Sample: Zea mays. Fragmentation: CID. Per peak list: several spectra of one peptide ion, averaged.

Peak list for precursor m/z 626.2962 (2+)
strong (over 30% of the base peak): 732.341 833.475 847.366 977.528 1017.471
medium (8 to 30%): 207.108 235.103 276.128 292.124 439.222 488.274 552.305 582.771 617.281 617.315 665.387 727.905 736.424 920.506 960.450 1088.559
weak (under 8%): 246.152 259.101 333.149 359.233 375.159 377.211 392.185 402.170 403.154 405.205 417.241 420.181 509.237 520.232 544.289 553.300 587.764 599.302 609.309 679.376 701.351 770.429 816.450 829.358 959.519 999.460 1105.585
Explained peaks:
246.152  y2
359.233  y3
488.274  y4
617.315  y5
732.341  y6
847.366  y7
960.450  y8
1017.471  y9
509.237  y9²⁺
582.771  y10²⁺
235.103  b2
292.124  b3
405.205  b4
520.232  b5
599.302  y5-H2O
829.358  y7-H2O
999.460  y9-H2O
207.108  a2
377.211  a4
617.281  precursor-H2O²⁺
Putative peptide: SFGLDDEEIAR (0.99)
Elemental formula: C53H82N14O21
Monoisotopic mass: 1250.5779 Da
Intensity explained: 51%
Order taken from the database: A10-R11